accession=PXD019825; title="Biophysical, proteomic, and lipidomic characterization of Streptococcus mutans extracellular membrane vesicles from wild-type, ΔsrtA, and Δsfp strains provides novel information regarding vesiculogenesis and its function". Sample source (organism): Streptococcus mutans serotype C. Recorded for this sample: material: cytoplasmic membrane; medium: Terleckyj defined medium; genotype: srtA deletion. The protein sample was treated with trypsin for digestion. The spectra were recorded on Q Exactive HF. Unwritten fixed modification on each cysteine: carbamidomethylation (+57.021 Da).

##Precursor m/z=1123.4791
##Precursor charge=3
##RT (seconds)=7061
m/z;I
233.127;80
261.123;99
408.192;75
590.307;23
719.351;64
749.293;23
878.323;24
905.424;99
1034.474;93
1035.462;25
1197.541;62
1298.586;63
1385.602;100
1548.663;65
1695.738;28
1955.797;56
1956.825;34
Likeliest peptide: MVDTCAAEFESATPYFYSTYEWENESIK
Confidence: 0.90
Molecular formula: C151H210N32O52S2
Theoretical neutral mass: 3367.4213 Da
Matched intensity: 81%
Backbone bonds with an ion: 11 of 27
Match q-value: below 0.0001
Taxon: Streptococcus mutans
Fragment annotation: int(PY-CO) (233.127); int(PY) (261.123); y5 (590.307); y6 (719.351); b7 (749.293); b8 (878.323); y7 (905.424); y8 (1034.474); y9 (1197.541); y10 (1298.586); y11 (1385.602); y12 (1548.663); y13 (1695.738)